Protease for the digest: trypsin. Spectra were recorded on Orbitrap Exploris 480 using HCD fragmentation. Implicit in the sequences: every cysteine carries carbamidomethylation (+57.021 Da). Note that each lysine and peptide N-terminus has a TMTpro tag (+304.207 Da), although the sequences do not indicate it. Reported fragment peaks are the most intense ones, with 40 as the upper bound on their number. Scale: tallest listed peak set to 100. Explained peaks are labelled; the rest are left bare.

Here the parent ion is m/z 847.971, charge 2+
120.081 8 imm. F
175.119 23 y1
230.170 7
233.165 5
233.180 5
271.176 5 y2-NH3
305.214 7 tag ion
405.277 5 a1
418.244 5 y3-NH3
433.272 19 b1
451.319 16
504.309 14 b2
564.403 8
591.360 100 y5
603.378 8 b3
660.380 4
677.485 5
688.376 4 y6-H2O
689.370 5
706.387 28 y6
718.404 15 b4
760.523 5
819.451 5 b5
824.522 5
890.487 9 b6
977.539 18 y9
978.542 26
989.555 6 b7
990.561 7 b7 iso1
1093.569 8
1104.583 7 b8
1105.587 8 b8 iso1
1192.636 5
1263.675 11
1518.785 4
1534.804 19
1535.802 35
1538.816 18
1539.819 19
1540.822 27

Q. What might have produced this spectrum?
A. QAVDTAVDGVFIR
Estimated probability: 0.99

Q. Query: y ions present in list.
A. y1, y5, y6 and y9.

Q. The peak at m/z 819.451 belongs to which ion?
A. The peak at m/z 819.451 belongs to b5, i.e. the first 5 residues (QAVDT), charge 1+.